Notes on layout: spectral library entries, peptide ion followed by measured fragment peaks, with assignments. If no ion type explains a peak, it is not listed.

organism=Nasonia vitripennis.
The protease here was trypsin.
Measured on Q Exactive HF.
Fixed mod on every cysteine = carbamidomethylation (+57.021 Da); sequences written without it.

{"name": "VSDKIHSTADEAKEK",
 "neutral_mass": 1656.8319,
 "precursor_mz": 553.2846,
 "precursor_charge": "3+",
 "data": [[129.102, 100, "y(1)-18"], [130.086, 22, "y(1)-17"], [147.113, 31, "y(1)"], [159.113, 12, "a(2)"], [187.108, 11, "b(2)"], [258.145, 8, "y(2)-18"], [276.154, 8, "y(2)"], [727.364, 7, "y(13)-18(2+)"], [779.888, 33, "y(14)(2+)"], [780.388, 49, "y(14)(2+) iso1"], [790.391, 11, "y(7)"], [978.471, 12, "y(9)"], [1115.541, 11, "y(10)"]]}
Probability: 99%